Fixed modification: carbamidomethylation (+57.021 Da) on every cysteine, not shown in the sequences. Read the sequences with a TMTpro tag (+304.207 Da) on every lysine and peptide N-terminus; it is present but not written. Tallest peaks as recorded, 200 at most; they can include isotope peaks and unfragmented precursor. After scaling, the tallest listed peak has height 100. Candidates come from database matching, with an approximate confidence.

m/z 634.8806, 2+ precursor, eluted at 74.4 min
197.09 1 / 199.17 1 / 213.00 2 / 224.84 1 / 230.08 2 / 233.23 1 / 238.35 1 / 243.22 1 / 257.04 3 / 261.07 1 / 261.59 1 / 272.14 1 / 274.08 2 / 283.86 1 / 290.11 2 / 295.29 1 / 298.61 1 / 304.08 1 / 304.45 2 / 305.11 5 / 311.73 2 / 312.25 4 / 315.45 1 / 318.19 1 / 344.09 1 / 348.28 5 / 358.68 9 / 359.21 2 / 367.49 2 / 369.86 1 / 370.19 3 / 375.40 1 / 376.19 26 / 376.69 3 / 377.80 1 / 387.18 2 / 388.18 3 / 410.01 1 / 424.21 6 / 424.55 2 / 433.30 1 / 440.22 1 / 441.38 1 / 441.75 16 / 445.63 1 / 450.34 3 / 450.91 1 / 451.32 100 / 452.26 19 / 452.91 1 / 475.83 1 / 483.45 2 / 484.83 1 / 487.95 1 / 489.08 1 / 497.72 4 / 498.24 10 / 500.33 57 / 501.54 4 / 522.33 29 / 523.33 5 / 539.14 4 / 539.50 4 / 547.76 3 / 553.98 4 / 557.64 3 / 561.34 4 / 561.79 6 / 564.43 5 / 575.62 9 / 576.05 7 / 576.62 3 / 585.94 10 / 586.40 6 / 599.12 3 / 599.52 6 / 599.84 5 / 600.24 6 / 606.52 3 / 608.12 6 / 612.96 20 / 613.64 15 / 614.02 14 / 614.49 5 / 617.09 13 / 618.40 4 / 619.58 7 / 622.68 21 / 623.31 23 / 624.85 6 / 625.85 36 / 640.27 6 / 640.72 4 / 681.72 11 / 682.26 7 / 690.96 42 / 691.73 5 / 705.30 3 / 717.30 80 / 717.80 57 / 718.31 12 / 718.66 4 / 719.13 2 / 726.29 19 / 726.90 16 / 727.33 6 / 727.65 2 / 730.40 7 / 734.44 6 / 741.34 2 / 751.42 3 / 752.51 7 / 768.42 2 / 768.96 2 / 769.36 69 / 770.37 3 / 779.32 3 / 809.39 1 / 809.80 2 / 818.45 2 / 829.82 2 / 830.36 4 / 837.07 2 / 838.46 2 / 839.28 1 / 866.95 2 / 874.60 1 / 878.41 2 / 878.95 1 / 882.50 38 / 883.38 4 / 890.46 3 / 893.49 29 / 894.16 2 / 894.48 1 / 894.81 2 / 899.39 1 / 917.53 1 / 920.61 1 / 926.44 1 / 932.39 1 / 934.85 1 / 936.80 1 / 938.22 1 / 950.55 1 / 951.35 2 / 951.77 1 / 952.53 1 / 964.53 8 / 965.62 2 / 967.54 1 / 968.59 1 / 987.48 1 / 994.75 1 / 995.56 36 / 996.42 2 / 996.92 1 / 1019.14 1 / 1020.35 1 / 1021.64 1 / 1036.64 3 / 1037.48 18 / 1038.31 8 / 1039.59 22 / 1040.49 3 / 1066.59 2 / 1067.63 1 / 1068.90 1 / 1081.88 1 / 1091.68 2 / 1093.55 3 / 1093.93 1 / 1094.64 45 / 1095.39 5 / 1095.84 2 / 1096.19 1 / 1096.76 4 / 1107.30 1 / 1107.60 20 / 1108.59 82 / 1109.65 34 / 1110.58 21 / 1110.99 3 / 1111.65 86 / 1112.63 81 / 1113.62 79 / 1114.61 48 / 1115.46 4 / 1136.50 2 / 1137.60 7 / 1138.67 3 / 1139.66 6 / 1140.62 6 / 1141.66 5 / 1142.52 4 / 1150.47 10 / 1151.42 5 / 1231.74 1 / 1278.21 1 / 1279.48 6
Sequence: AYTELLVR
Probability correct: 99%
Chemical formula: C52[13C]7H98N12[15N]2O16; Calculated mass: 1267.7461 Da; Observed mass: 1267.747 Da; Order taken from the database: none
What each peak is:
348.28  a1+
370.19  y3-NH3+
376.19  b1+
387.18  y3+
500.33  y4+
623.31  b3-NH3+
625.85  prec-H2O++
640.27  b3+
730.40  y6+
741.34  a4+
751.42  b4-H2O+
769.36  b4+
770.37  b4+ M+1
882.50  b5+
883.38  b5+ M+1
893.49  y7+
995.56  b6+
996.42  b6+ M+1
1094.64  b7+

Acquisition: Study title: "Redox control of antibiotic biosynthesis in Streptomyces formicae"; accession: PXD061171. This sample is of Streptomyces formicae origin. Experimental condition: material: whole-cell biomass; medium: SFM agar; time: 5 days growth. Digest: trypsin. Recorded with CID fragmentation (instrument: Orbitrap Eclipse). MS2 resolution: low (0.5 m/z tolerance).